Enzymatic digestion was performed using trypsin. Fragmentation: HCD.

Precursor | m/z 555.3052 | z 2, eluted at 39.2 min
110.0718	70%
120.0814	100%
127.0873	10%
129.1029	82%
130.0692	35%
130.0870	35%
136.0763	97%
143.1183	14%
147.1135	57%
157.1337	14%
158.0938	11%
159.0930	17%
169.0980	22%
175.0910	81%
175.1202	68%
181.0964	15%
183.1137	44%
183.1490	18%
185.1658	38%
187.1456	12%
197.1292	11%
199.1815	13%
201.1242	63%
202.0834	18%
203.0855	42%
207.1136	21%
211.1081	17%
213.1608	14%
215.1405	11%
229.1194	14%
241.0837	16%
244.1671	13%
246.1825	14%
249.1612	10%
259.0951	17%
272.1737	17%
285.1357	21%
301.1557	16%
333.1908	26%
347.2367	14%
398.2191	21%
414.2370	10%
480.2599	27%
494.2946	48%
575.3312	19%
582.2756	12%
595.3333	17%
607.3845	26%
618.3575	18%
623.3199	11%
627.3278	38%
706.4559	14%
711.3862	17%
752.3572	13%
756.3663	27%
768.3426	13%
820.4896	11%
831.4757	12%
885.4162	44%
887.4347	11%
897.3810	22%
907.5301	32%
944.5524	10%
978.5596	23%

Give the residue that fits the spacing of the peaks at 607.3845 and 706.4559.
Gap of 99.0714 observed, consistent with residue mass 99.0684 for valine (V).

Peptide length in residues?
10 amino acid residues.

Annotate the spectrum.
120.0814 [F immonium], 129.1029 [y(1)-H2O], 175.0910 [a(2)], 147.1135 [y(1)], 494.2946 [y(4)], 203.0855 [b(2)], 130.0870 [y(1)-NH3], 907.5301 [y(8)], 607.3845 [y(5)], 978.5596 [y(9)], 246.1825 [y(2)], 706.4559 [y(6)], 820.4896 [y(7)], 414.2370 [internal SNVI]

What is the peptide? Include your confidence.
1. MASNVIFTVK, confident, 99%

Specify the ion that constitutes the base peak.
mz=120.0814; ion=F immonium; description=the immonium ion of phenylalanine

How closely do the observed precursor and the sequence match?
Calculated m/z: 555.3048; error: +0.7 ppm.

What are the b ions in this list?
b2.

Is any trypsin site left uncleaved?
None present.